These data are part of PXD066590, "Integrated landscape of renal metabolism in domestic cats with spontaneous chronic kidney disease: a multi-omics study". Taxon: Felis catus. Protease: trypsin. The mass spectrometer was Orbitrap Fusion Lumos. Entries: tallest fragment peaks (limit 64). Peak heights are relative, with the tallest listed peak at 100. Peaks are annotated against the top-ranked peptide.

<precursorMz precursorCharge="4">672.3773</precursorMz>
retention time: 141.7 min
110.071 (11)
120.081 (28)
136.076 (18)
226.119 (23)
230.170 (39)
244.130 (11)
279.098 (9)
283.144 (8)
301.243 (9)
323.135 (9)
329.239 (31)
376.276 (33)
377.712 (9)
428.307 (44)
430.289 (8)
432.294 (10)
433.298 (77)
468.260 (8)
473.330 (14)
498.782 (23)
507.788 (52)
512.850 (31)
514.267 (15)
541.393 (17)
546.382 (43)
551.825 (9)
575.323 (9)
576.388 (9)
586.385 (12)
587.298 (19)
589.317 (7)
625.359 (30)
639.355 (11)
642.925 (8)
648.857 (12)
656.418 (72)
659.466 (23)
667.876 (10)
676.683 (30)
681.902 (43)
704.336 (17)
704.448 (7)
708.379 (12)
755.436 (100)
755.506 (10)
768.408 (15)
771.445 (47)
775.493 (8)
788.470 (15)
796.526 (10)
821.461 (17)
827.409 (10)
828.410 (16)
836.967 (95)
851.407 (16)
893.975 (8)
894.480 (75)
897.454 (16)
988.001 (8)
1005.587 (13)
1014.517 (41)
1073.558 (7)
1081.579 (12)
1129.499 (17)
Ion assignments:
y1 +K[TMT6plex]: 376.276
y2 +G: 433.298
y3 +L: 546.382
y4 +I: 659.466
y8^2+: 551.825
y9^2+ +F: 625.359
y10^2+ +L: 681.902
y11^2+ +F: 755.436
y12^2+ +Y: 836.967
y13^2+ +D: 894.480
b7^2+: 507.788
b8^2+ +Y: 589.317
b15^2+: 1014.517
b15^3+: 676.683
b7-18^2+: 498.782
parent-18^4+: 667.876
internal-DY: 279.098
imm. F: 120.081
imm. Y: 136.076
whole tag: 230.170
Sequence: VVLDDK[TMT6plex]DYFLFRDGDILGK[TMT6plex] [0.99]
Mods: a TMT 6/10/11-plex tag on K6 and a TMT 6/10/11-plex tag on K19
Molecular formula: C119[13C]8H198N26[15N]2O35
Calculated mass: 2685.4783 Da
Explained intensity: 53%
Cleavages seen: 10 of 18
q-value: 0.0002
Observed mass: 2685.480 Da
Order not shown by the fragments: V1-K6, R12-D15